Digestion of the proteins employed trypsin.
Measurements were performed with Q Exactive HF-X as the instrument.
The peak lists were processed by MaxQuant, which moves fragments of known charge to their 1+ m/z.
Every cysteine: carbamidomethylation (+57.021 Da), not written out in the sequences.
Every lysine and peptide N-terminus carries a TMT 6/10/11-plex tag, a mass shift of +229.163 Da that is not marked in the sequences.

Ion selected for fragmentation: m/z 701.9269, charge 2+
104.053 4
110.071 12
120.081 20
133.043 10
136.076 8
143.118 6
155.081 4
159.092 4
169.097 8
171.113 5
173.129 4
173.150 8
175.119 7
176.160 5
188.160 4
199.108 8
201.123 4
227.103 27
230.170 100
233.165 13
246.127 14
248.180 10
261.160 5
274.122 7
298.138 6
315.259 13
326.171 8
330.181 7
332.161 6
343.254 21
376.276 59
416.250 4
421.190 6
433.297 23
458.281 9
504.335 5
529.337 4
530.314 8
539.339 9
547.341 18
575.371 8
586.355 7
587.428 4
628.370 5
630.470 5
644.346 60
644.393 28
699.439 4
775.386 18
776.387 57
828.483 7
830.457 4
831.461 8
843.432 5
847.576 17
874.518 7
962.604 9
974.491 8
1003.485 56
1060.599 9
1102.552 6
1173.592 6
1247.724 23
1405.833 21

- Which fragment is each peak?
  376.276 (y1 +K), 504.335 (y2 +Q), 575.371 (y3 +A), 874.518 (y6 +GLE), 1060.599 (y7 +W), 343.254 (b1 +L), 529.337 (b2 +W), 586.355 (b3 +G), 699.439 (b4 +L), 828.483 (b5 +E), 315.259 (a1), 159.092 (imm. W), 230.170 (cleaved tag)

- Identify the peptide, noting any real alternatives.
  LWGLEAQK (firm, 99%)

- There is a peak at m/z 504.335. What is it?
  At m/z 504.335 the ion is y2, which denotes the last 2 residues (QK), charge 1+.

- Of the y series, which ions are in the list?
  y1, y2, y3, y6 and y7.